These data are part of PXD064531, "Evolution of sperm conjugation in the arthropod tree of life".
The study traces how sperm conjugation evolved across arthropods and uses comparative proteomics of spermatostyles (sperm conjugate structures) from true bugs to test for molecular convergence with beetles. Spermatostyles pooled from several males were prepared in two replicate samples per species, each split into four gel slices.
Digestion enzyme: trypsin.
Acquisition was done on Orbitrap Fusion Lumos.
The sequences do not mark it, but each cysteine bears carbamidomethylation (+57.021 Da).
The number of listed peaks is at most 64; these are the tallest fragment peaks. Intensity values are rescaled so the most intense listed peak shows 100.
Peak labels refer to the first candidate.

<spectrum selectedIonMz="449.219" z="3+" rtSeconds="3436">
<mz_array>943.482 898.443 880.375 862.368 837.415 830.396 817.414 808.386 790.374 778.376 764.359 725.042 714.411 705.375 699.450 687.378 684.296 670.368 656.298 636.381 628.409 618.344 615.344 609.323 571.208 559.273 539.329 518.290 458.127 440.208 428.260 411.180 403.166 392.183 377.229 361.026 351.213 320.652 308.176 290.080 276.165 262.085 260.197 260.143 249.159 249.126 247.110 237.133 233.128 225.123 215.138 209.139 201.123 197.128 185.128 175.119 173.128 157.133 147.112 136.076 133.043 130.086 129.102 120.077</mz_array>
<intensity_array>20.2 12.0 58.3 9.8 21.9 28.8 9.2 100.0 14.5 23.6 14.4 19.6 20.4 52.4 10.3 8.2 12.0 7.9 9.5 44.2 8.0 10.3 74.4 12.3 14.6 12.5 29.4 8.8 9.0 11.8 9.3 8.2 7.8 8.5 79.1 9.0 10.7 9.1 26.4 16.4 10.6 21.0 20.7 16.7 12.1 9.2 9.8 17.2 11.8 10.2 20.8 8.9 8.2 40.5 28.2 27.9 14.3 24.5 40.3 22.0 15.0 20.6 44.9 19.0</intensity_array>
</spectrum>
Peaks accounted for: y1-H2O = 129.10, y1-NH3 = 130.09, Imm-C(cam) = 133.04, y1 = 147.11, y2 = 260.20, b3 = 403.17, y5 = 670.37, y6 = 830.40, y7 = 943.48
Likeliest peptide: ICELCCHLLK (0.90)
Mods: only the fixed ones | Elemental formula: C56H96N16O16S3 | Matched intensity: 15% | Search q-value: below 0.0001 | Protein: Uncharacterized protein (g.7093, A0A1B6FEJ7) | Protein positions: 98-107 | Measured neutral mass: 1344.635 Da | Order not shown by the fragments: I1-E3, C6-L8